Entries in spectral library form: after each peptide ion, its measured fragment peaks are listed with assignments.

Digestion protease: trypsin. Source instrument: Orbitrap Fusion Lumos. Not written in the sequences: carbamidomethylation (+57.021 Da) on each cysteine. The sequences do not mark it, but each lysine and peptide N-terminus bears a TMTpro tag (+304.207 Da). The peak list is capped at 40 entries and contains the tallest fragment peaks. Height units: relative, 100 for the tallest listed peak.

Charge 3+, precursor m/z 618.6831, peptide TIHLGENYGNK
#1 110.071 45 <immonium H>
#2 136.075 5 <immonium Y>
#3 226.816 9
#4 232.176 4
#5 233.179 5
#6 251.149 5 <internal IH>
#7 305.213 14 <tag ion>
#8 314.708 7
#9 328.705 76 <b(3)++>
#10 385.247 13 <b(4)++>
#11 388.286 13
#12 406.261 33 <b(1)+>
#13 413.758 24 <b(5)++>
#14 451.319 23 <y(1)+>
#15 464.281 10
#16 478.279 26 <b(6)++>
#17 491.349 9 <a(2)+>
#18 501.334 9 <b(2)-H2O+>
#19 512.790 5
#20 519.345 100 <b(2)+>
#21 521.304 9
#22 535.300 25 <b(7)++>
#23 565.361 18 <y(2)+>
#24 594.321 4
#25 602.834 6
#26 613.340 5
#27 622.382 53 <y(3)+>
#28 628.408 16 <a(3)+>
#29 656.403 46 <b(3)+>
#30 769.489 8 <b(4)+>
#31 785.446 18 <y(4)+>
#32 795.426 4
#33 826.508 4 <b(5)+>
#34 838.941 5
#35 847.453 6
#36 847.952 11
#37 882.461 4 <y(5)-NH3+>
#38 899.486 10 <y(5)+>
#39 1076.646 4
#40 1085.553 12 <y(7)+>
P(correct): 99%

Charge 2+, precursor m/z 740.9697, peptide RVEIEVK
#1 226.826 4
#2 232.177 3
#3 233.180 4
#4 305.214 3 <tag ion>
#5 419.293 2
#6 451.320 6 <y(1)+>
#7 461.314 4 <b(1)+>
#8 466.281 1 <b(5)++>
#9 532.388 2 <a(2)+>
#10 550.387 4 <y(2)+>
#11 661.427 2 <a(3)+>
#12 672.398 2 <b(3)-NH3+>
#13 679.428 2 <y(3)+>
#14 689.427 7 <b(3)+>
#15 719.959 3
#16 731.963 3 <p-H2O++>
#17 732.457 31 <p-NH3++>
#18 792.516 4 <y(4)+>
#19 802.509 2 <b(4)+>
#20 903.558 3 <a(5)+>
#21 914.526 4 <b(5)-NH3+>
#22 921.556 2 <y(5)+>
#23 931.552 11 <b(5)+>
#24 1002.623 2 <y(6)-H2O+>
#25 1013.593 2 <b(6)-NH3+>
#26 1020.626 3 <y(6)+>
#27 1030.620 6 <b(6)+>
#28 1048.631 7
#29 1176.722 3
#30 1230.741 1
#31 1231.739 1
#32 1248.762 9
#33 1251.776 2
#34 1260.763 1
#35 1278.777 1
#36 1302.773 13
#37 1319.799 62
#38 1320.796 100
#39 1324.808 28
#40 1349.793 5
P(correct): 99%

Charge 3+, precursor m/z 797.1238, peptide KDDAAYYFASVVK
#1 226.818 12
#2 232.176 9
#3 305.214 11 <tag ion>
#4 426.774 11 <b(2)++>
#5 451.319 66 <y(1)+>
#6 484.288 39 <b(3)++>
#7 519.807 20 <b(4)++>
#8 525.639 40
#9 525.973 45
#10 533.326 18
#11 541.326 11
#12 550.387 63 <y(2)+>
#13 555.325 65 <b(5)++>
#14 569.319 10
#15 569.654 14
#16 622.859 27
#17 636.357 9
#18 636.857 100 <b(6)++>
#19 649.456 20 <y(3)+>
#20 704.390 25
#21 718.389 85 <b(7)++>
#22 736.488 39 <y(4)+>
#23 787.954 23
#24 791.922 39 <b(8)++>
#25 807.523 36 <y(5)+>
#26 827.440 28 <b(9)++>
#27 853.975 10
#28 861.951 28 <b(10)-H2O++>
#29 870.957 15 <b(10)++>
#30 911.488 10 <b(11)-H2O++>
#31 954.594 24 <y(6)+>
#32 991.537 13
#33 1041.604 8
#34 1060.544 50
#35 1114.613 10
#36 1115.115 27
#37 1117.119 16
#38 1117.644 17
#39 1431.729 20
#40 1432.728 29
P(correct): 99%